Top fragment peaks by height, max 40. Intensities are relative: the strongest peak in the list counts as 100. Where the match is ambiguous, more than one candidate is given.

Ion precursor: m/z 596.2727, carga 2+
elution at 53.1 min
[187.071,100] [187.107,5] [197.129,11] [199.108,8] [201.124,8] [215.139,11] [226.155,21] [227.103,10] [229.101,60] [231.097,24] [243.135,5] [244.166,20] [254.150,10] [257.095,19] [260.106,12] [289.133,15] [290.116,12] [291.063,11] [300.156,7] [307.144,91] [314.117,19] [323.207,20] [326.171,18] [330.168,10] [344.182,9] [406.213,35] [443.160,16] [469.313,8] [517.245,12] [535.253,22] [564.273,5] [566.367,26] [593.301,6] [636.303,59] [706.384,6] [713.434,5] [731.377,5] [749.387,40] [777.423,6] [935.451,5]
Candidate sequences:
1. C[+39.9949]LGELTEVC[+57.0215]K: more likely than not
Fragment annotation: y2 307.14 | y3 406.21 | y4 535.25 | y5 636.30 | y6 749.39 | y8 935.45 | b2 257.10 | b3 314.12 | b4 443.16 | y2-H2O 289.13 | y2-NH3 290.12 | y4-H2O 517.25 | y6-H2O 731.38 | a2 229.10 | int(GE) 187.07 | int(LT-H2O) 197.13 | int(LT) 215.14 | int(TE) 231.10 | int(EL) 243.14 | int(VC[+57.0215]) 260.11 | int(LGE) 300.16 | int(ELT-H2O) 326.17 | int(TEV) 330.17 | int(ELT) 344.18

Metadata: This sample is of Homo sapiens origin. The sample: strain: HUDEP-2. The enzyme used for digestion was trypsin. Note that the data were acquired on Q Exactive with HCD fragmentation.